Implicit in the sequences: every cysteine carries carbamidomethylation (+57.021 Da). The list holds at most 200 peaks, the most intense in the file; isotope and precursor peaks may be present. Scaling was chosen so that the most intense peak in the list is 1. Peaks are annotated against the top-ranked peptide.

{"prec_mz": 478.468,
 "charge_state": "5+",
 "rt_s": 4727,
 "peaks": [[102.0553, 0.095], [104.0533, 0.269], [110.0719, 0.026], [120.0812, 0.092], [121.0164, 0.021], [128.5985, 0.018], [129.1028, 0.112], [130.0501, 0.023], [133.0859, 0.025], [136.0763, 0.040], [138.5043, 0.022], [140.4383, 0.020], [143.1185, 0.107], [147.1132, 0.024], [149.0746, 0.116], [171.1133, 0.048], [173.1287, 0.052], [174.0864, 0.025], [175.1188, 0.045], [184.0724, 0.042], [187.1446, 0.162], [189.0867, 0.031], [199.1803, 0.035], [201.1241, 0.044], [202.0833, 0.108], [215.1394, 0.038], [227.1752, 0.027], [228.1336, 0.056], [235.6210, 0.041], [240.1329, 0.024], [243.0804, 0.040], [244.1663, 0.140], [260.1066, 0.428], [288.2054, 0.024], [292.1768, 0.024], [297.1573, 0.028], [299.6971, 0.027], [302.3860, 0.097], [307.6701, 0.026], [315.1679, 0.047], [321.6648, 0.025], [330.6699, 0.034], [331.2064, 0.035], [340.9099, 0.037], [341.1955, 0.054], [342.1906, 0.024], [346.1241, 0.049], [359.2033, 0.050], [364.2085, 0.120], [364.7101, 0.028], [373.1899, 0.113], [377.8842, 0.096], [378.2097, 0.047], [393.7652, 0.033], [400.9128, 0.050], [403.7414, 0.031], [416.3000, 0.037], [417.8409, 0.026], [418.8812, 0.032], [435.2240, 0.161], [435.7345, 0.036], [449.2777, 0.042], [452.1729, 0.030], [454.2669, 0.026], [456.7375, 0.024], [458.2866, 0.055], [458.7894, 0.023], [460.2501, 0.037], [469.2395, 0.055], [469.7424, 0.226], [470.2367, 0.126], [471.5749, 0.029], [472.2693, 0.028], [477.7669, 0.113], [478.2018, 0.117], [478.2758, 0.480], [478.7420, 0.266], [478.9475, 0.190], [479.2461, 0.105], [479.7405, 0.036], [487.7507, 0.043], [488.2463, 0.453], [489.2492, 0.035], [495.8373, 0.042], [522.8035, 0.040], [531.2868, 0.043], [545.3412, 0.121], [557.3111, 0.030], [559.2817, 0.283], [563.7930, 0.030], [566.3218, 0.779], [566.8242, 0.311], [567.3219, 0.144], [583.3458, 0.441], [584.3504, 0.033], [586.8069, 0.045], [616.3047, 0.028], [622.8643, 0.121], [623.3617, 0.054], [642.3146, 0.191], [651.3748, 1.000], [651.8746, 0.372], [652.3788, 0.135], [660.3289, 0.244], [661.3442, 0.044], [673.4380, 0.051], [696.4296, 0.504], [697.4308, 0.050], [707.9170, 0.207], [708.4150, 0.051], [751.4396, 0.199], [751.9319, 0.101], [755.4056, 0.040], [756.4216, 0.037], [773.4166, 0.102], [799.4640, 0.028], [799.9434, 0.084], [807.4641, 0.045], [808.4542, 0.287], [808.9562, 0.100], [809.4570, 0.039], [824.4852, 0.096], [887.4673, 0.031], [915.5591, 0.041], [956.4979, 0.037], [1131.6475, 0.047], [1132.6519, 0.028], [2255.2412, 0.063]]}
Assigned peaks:
651.3748,y11(2+)
566.3218,y9(2+)
488.2463,b4
651.8746,y11(2+) iso1
566.8242,y9(2+) iso1
808.4542,y14(2+)
559.2817,b5
660.3289,b6
707.9170,y12(2+)
751.4396,y13(2+)
642.3146,b6-18
187.1446,int TL-28
435.2240,b8-18(2+)
567.3219,y9(2+) iso2
652.3788,y11(2+) iso2
470.2367,b4-18
622.8643,y10(2+)
545.3412,y4
202.0833,int NS
143.1185,int LG-28
773.4166,b7
808.9562,y14(2+) iso1
377.8842,y9(3+)
102.0553,immonium E
799.9434,y14-17(2+)
228.1336,int LN
458.2866,y7(2+)
341.1955,b3-18
623.3617,y10(2+) iso1
173.1287,int SL-28
708.4150,y12(2+) iso1
673.4380,y5
359.2033,b3
346.1241,int SEE
171.1133,int LG
315.1679,int LNS
378.2097,b7-18(2+)
1131.6475,y9
175.1188,y1
201.1241,int SL
487.7507,b9(2+)
531.2868,a5
449.2777,y7-18(2+)
184.0724,int NS-18
235.6210,b4-18(2+)
915.5591,y7
755.4056,b7-18
522.8035,y8(2+)
809.4570,y14(2+) iso2
215.1394,int TL
460.2501,a4
416.3000,y3
331.2064,a3
489.2492,b4 iso1
330.6699,b6(2+)
393.7652,y6(2+)
887.4673,b8
557.3111,y9-18(2+)
563.7930,b11-18(2+)
297.1573,int LNS-18
1132.6519,y9 iso1
321.6648,b6-18(2+)
174.0864,int NS-28
288.2054,y2
458.7894,y7(2+) iso1
Peptide call: RTTEATLNSLGISEELKEKLR
Reliability: 0.99
Alternative assignments: -
Modified residues: none | Monoisotopic mass: 2387.3020 Da | Cleavages seen: 18 of 20 | Source protein: Tyrosine-protein kinase receptor UFO (AXL, P30530) | Taxon: Homo sapiens | Precursor neutral mass: 2387.304 Da | Order not fixed by the main ion series: R1-T3

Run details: Sample: Homo sapiens. Sample conditions: material: cultured breast cancer cells. The proteins had been digested by trypsin. Fragmented by HCD.